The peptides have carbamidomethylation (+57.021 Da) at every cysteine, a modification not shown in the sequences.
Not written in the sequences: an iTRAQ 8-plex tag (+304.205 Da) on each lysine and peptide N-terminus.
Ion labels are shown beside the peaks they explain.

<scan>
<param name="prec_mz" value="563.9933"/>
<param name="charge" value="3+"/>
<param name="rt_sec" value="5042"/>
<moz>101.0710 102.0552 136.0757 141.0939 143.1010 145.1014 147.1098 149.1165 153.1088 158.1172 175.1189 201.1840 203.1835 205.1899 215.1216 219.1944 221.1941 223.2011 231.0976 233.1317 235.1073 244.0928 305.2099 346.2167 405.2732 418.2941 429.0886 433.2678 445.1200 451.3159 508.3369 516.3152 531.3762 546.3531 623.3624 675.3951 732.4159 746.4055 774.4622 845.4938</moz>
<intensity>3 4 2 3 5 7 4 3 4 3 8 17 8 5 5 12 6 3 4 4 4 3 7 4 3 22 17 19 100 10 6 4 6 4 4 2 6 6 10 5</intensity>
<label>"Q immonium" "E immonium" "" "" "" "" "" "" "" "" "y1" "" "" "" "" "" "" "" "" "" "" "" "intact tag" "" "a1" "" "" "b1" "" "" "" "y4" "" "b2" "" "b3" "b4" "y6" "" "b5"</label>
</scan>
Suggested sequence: QIEGLVTEVLER
Estimated confidence: near certain, 99%
Mods: only the fixed ones; Theoretical neutral mass: 1688.9616 Da; Error: -2.1 ppm; Cleavages seen: 8 of 11; Observed mass: 1688.958 Da; Residues the ladder does not order: T7-E8, V9-E11

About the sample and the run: The origin of the sample is Rattus rattus. Experimental condition: material: INS-1E insulinoma cells; strain: INS-1E. Digestion was done with trypsin. Peptides were fragmented with HCD and the spectra were recorded on LTQ Orbitrap Velos.